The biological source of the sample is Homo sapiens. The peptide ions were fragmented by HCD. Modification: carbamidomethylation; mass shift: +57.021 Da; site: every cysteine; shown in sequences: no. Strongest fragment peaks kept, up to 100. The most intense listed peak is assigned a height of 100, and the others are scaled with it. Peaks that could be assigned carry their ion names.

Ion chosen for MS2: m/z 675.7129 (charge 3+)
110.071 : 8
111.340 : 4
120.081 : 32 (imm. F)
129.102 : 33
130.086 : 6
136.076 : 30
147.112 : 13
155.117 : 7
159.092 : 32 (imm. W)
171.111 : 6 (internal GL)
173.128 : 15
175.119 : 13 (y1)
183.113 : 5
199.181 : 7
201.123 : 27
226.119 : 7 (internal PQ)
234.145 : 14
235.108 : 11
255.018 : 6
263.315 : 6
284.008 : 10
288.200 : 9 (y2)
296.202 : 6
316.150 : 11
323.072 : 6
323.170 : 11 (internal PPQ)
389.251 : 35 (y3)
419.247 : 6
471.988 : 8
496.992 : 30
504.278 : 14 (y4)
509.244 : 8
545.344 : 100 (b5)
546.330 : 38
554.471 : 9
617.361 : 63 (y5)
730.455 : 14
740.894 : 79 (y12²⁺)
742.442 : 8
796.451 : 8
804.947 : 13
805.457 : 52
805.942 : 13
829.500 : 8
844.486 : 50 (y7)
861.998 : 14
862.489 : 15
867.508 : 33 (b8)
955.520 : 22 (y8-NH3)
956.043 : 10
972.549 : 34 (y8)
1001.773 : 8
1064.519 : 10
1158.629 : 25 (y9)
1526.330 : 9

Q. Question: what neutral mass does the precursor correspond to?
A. Applying (m/z − 1.00728) × 3 yields 2024.117 Da.

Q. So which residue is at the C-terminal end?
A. Arginine [R].

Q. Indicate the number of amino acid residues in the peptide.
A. Number of residues: 17.

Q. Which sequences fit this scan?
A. KFVGLPPQWQNILDTLR (prob. 99%)

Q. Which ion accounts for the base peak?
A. The ion observed at m/z 545.344 is b5. It represents the first 5 residues (KFVGL), charge 1+.

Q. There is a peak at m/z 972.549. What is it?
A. What appears at m/z 972.549 is y8, namely the last 8 residues (QNILDTLR), charge 1+.